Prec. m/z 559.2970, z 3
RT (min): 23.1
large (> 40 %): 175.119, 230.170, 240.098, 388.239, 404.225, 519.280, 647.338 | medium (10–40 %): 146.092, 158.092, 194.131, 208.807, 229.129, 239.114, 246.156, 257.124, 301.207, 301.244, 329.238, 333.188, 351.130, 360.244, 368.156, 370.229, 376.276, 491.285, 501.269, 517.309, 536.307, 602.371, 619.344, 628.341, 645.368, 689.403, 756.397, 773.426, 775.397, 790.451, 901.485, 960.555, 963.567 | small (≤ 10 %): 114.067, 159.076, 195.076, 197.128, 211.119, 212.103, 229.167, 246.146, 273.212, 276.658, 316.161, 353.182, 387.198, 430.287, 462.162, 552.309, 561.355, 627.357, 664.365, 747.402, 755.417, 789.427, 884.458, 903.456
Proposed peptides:
  [+229.1629]-ASMQQQQQLASAR (99%)
Calculated monoisotopic mass: 1674.8674 Da
Error: +1.0 ppm
Intensity explained: 67%
Cleavages seen: 12 of 12
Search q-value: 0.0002
Protein: Chromatin target of PRMT1 protein (CHTOP, Q9Y3Y2)
Protein positions: 39-51
Observed mass: 1674.869 Da
Stretches of unproven order: none
Marked peaks: 158.092: y1-NH3, 159.076: internal AS, 175.119: y1, 229.129: y2-NH3, 230.170: cleaved tag, 246.156: y2, 257.124: internal QQ, 273.212: a1, 301.207: b1, 316.161: y3-NH3, 333.188: y3, 360.244: a2, 370.229: b2-H2O, 387.198: y4-NH3, 388.239: b2, 404.225: y4, 491.285: a3, 501.269: b3-H2O, 517.309: y5, 519.280: b3, 619.344: a4, 627.357: y6-H2O, 628.341: y6-NH3, 645.368: y6, 647.338: b4, 747.402: a5, 755.417: y7-H2O, 756.397: y7-NH3, 773.426: y7, 775.397: b5, 884.458: y8-NH3, 901.485: y8, 903.456: b6

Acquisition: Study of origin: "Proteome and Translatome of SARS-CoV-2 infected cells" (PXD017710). Organism(s): Homo sapiens. Sample details: run type: fraction series; material: cells; fraction: 4. Proteins were cut into peptides with trypsin. Setup: Q Exactive HF, HCD.